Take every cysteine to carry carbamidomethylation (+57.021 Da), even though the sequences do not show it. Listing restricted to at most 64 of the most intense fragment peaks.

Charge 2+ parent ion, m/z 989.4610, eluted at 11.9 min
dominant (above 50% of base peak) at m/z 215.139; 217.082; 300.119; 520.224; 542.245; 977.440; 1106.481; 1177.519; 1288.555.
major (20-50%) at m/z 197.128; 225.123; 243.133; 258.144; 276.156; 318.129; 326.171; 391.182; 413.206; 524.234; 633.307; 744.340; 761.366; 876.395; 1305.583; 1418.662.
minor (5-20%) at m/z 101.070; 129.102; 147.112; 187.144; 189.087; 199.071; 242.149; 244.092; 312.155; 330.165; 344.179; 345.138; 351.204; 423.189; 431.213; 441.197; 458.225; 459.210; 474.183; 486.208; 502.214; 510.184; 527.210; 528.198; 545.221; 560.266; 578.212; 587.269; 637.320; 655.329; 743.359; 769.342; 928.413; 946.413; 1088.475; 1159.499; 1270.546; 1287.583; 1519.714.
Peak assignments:
* 147.112 = y1
* 276.156 = y2
* 391.182 = y3
* 520.224 = y4
* 633.307 = y5
* 761.366 = y6
* 876.395 = y7
* 977.440 = y8
* 1106.481 = y9
* 1177.519 = y10
* 1305.583 = y11
* 1418.662 = y12
* 1519.714 = y13
* 243.133 = b2
* 344.179 = b3
* 459.210 = b4
* 129.102 = y1-H2O
* 258.144 = y2-H2O
* 502.214 = y4-H2O
* 743.359 = y6-H2O
* 744.340 = y6-NH3
* 1088.475 = y9-H2O
* 1159.499 = y10-H2O
* 1288.555 = y11-NH3
* 225.123 = b2-H2O
* 326.171 = b3-H2O
* 441.197 = b4-H2O
* 542.245 = b5-H2O
* 655.329 = b6-H2O
* 215.139 = a2
* 431.213 = a4
* 189.087 = internal TD-CO
* 199.071 = internal TD-H2O
* 217.082 = internal TD
* 242.149 = internal LQ
* 244.092 = internal DQ
* 300.119 = internal TDT-H2O
* 312.155 = internal LTD-H2O
* 318.129 = internal TDT
* 330.165 = internal LTD
* 345.138 = internal TDQ
* 458.225 = internal DTLQ
* 474.183 = internal ETDQ
* 101.070 = Q immonium
Possible sequences: {"ELTDTLQAETDQLEDEK": "99%"}
Modified residues: none | Precursor error: +0.6 ppm | Intensity explained: 81% | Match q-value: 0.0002 | Order taken from the database: E1-L2

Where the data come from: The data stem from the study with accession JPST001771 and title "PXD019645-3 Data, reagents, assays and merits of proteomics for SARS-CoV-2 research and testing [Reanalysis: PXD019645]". Experimental condition: material: cells. Proteins were proteolysed with trypsin. Acquired on Orbitrap Fusion Lumos.